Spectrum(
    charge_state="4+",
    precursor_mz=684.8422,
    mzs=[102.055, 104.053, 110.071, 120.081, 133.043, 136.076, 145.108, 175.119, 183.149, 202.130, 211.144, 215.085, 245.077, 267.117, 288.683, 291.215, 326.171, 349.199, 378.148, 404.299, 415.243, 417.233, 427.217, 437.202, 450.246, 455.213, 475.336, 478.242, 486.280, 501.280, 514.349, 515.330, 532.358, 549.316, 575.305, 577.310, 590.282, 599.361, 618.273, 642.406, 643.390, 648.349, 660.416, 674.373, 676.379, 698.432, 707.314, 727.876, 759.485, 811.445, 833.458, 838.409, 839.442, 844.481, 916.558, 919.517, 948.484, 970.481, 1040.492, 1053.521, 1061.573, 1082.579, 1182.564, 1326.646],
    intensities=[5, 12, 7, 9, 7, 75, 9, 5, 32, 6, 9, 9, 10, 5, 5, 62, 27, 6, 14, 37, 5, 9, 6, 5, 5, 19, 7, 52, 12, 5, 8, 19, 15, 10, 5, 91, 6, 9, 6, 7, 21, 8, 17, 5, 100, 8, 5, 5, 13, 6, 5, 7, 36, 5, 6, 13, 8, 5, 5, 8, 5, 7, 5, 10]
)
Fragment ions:
y(1) +K(itraq4) 291.22
y(2) +L 404.30
y(3) +Q 532.36
y(4) +Q 660.42
y(5) +V 759.49
y(6) +C(cam) 919.52
y(7) +Y 1082.58
y(9) +DE 1326.65
b(1) +(itraq4)-G 202.13
b(2) +F 349.20
b(3) +E 478.24
b(4) +V 577.31
b(5) +V 676.38
b(6) +Y 839.44
b(7) +M 970.48
y(3)-18 514.35
y(3)-17 515.33
y(4)-18 642.41
y(4)-17 643.39
b(8)-18 1053.52
b(9)-18 1182.56
a(3) 450.25
a(4) 549.32
a(6) 811.45
PI-28 internal 183.15
PI internal 211.14
DE internal 245.08
PID internal 326.17
EPID internal 455.21
PIDEY internal 618.27
immonium E 102.06
immonium M 104.05
immonium F 120.08
immonium C(cam) 133.04
immonium Y 136.08
tag ion 145.11
Match: (itraq4)-GFEVVYMTEPIDEYC(cam)VQQLK(itraq4) - 99%
Theoretical neutral mass: 2735.3430 Da
Precursor error: -1.2 ppm
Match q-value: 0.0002
Source protein: Heat shock protein HSP 90-beta (Hsp90ab1, P11499)
Measured neutral mass: 2735.340 Da
Order taken from the database: T8-I11, D12-E13

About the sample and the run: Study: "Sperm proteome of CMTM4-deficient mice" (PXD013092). Material from Mus musculus was analysed. Experimental condition: material: sperm; itraq mix: Cmtm4 knockout and wild type. The protease used was trypsin. What were the spectra measured on? Q Exactive.